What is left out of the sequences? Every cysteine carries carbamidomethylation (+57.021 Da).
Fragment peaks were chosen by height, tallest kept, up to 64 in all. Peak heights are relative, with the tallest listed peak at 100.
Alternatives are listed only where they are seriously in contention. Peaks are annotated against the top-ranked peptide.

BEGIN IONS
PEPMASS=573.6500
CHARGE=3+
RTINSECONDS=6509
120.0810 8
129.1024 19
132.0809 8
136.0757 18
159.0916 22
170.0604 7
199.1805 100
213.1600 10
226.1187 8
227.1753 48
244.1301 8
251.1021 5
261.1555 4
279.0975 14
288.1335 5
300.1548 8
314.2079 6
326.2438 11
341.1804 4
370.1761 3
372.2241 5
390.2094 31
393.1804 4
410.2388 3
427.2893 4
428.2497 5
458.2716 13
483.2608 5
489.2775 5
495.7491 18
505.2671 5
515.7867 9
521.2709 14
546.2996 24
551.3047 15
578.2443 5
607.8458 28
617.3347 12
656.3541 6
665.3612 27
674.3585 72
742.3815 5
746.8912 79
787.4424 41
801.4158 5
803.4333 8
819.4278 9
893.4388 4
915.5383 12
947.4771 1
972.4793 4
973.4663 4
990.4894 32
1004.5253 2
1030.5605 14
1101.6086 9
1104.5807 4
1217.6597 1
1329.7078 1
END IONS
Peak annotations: {"136.08": "immonium Y", "199.18": "a2", "227.18": "b2", "244.13": "internal-DK", "251.10": "internal-YD-CO", "279.10": "internal-YD", "300.15": "internal-DLA", "372.22": "b3-H2O", "390.21": "y4", "428.25": "internal-LADK", "458.27": "y10++", "489.28": "y5", "505.27": "b4", "515.79": "y11++", "546.30": "y6", "551.30": "y12++", "607.85": "y13++", "617.33": "y7", "656.35": "y8-H2O", "674.36": "y8", "746.89": "y15++", "787.44": "y9", "803.43": "y16++", "915.54": "y10", "1030.56": "y11", "1101.61": "y12", "1329.71": "y14"}
Peptide call: LIYDLADKLGAGVGASR
ID confidence: 0.99
Mods: none
Molecular formula: C76H127N21O24
Calculated monoisotopic mass: 1717.9363 Da
Matched intensity: 69%
Bond coverage: 13 of 16
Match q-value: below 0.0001
Protein match: Probable electron transfer flavoprotein subunit alpha, mitochondrial (F27D4.1, Q93615)
Organism: Caenorhabditis elegans
Measured neutral mass: 1717.928 Da
Order not fixed by the main ion series: G14-R17

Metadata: The sample was sourced from Caenorhabditis elegans. Sample details: material: whole worms; extract: tryptic digest of worm lysate. The enzyme used for digestion was trypsin. Data were collected on Q Exactive.